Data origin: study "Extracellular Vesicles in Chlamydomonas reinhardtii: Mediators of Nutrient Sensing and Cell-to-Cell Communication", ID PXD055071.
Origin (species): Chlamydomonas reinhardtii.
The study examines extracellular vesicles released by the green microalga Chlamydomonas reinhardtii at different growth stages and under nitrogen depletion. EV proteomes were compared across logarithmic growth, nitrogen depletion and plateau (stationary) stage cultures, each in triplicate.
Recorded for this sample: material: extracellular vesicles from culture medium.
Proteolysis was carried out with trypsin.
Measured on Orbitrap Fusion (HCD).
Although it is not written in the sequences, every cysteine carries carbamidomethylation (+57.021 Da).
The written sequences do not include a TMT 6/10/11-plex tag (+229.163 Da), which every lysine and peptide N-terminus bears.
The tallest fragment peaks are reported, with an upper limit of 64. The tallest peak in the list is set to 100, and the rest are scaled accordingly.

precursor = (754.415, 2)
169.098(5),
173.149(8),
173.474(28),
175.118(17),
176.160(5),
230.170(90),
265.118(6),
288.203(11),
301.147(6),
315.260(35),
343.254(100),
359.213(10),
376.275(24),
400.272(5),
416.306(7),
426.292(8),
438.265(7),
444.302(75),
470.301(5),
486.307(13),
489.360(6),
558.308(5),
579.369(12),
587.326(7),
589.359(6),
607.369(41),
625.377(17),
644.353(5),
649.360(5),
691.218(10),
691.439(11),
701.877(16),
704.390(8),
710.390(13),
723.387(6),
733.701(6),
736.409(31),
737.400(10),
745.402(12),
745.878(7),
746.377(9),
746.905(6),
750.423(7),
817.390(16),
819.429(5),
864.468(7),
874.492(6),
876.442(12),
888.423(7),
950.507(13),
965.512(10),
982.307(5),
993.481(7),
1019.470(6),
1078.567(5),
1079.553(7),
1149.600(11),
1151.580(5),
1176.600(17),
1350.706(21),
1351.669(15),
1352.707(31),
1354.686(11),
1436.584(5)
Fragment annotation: y1 +K 376.28, y2 +L 489.36, y4 +AM 691.44, y7 +GSD 950.51, y8 +Q 1078.57, y9 +A 1149.60, b1 +E 359.21, b3 +AQ 558.31, b6 +GSD 817.39, b7 +A 888.42, b8 +M 1019.47, prec-H2O²⁺ 745.40, cleaved tag 230.17
Proposed peptides:
1) EAQGSDAMLK: 90%
Modified residues: only the fixed ones; Formula: C58[13C]8H112N14[15N]2O21S; Calculated mass: 1506.8118 Da; Share of listed intensity explained: 23%; Bonds covered: 7 of 9; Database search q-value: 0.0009; Taxon: Chlamydomonas reinhardtii; Precursor neutral mass: 1506.815 Da